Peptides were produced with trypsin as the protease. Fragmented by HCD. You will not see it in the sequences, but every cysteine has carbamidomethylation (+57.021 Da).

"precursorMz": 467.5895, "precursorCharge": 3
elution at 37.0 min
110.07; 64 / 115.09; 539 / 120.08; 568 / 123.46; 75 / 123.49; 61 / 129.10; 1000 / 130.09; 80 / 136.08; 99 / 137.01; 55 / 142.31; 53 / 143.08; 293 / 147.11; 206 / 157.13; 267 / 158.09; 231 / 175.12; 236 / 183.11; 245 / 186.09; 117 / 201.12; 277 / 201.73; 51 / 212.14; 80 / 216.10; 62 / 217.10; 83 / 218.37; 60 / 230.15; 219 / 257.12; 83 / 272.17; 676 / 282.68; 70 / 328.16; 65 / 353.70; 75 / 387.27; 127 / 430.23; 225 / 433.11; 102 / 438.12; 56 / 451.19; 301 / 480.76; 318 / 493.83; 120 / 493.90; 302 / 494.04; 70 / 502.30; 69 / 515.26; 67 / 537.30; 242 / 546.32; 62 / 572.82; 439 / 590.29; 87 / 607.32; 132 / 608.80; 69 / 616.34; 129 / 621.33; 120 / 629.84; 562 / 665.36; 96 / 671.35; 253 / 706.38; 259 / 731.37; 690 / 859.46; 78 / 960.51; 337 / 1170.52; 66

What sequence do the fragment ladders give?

A precursor at m/z 467.5895 with charge 3+ means a neutral mass of 1399.747 Da.

The y series goes from the C-terminus, and its starting value is water plus a proton (19.018):
y1 175.12: +156.10 = R
y3 387.27: +212.15 = maybe L/I + V; order not shown
y4 502.30: +115.03 = D
y5 616.34: +114.04 = N
y6 731.37: +115.03 = a gap consistent with D
y7 859.46: +128.09 = K
y8 960.51: +101.05 = T
What is left from the last y ion to MH+: 440.24 = a stretch that the mass alone does not identify

The b series goes from the N-terminus, and its starting value is a proton (1.007):
b2 143.08: +142.07 = a gap consistent with A + A
b3 257.12: +114.04 = N
b4 328.16: +71.04 = A

The complement of y 960.51 lies 113.09 from b 328.16: L/I

Together the steps give <142.07>NALTK<115.03>ND<212.15>R, with each open stretch written as its mass. I and L are not distinguished.

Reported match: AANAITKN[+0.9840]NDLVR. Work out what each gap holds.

142.07: AA, 142.074 by calculation
115.03: N[+0.9840], 115.027 by calculation
212.15: LV, 212.152 by calculation
The whole peptide comes to 1399.742 Da, against 1399.747 measured.

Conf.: 0.95
Ions assigned: 115.09 (a2), 143.08 (b2), 158.09 (y1-NH3), 175.12 (y1), 186.09 (int. AN), 212.14 (int. TK-H2O), 230.15 (int. TK), 257.12 (b3), 328.16 (b4), 387.27 (y3), 430.23 (y7 2+), 480.76 (y8 2+), 502.30 (y4), 537.30 (y9 2+), 572.82 (y10 2+), 616.34 (y5), 621.33 (y11-NH3 2+), 629.84 (y11 2+), 665.36 (y12 2+), 731.37 (y6), 859.46 (y7), 960.51 (y8)